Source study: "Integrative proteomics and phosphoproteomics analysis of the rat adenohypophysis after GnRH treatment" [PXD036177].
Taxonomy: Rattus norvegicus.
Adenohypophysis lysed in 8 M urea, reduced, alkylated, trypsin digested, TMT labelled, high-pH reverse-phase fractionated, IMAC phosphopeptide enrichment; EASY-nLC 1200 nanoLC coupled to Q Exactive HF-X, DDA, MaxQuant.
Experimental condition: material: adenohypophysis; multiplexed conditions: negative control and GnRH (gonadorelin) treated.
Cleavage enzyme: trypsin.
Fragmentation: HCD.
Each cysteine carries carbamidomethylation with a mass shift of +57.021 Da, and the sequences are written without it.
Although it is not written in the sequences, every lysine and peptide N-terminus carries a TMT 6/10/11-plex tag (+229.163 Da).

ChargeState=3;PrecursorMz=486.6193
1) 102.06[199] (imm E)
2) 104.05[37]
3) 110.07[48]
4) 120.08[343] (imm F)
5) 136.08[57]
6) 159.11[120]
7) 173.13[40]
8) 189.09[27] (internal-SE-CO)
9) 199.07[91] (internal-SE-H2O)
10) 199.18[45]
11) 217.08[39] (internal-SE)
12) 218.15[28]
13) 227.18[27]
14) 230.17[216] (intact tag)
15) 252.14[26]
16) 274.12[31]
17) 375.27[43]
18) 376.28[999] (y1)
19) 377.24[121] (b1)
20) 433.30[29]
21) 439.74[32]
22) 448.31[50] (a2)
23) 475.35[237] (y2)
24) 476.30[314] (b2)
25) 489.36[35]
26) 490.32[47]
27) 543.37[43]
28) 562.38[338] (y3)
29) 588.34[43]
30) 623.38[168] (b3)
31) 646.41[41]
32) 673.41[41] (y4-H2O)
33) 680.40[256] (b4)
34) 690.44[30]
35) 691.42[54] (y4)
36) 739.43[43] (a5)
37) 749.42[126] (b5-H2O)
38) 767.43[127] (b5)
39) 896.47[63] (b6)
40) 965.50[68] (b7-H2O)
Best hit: FVFGSESVK [0.99]
Explained intensity: 83%
Cleavages seen: 8 of 8
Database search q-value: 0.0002
Protein: E3 SUMO-protein ligase RanBP2 (Ranbp2, A0A8I5YC36)
Species: Rattus norvegicus
Observed mass: 1456.836 Da